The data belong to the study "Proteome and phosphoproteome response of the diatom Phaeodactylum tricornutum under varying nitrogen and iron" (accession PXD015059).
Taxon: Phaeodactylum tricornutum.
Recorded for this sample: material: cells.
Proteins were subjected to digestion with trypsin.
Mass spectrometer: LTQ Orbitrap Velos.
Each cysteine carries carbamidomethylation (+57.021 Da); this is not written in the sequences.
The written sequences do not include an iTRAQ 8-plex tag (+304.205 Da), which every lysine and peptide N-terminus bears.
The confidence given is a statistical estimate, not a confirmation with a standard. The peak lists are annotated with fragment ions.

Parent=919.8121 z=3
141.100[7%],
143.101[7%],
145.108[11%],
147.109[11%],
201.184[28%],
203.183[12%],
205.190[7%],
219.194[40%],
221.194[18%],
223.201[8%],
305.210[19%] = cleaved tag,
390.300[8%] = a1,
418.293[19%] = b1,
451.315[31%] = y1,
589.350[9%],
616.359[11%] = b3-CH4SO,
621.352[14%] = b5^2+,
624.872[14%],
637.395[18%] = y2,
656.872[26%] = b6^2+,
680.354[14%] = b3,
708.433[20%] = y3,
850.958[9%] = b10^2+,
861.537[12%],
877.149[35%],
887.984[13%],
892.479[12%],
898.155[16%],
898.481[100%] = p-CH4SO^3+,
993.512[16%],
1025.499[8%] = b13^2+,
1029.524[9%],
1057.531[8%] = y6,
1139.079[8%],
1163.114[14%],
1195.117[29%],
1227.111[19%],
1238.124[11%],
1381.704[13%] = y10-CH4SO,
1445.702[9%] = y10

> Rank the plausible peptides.
IM(ox)DKEAPSGFSM(ox)DAWK
Assignment confidence: 99%

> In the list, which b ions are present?
b1, b3, b5, b6, b10 and b13.

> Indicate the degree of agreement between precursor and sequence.
m/z calculated: 919.8167. Resulting error: -5.0 ppm.

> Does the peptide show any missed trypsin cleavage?
1 altogether: after K4.

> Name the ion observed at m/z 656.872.
The ion b6^2+ gives the peak at m/z 656.872; it corresponds to the first 6 residues (IMDKEA), charge 2+.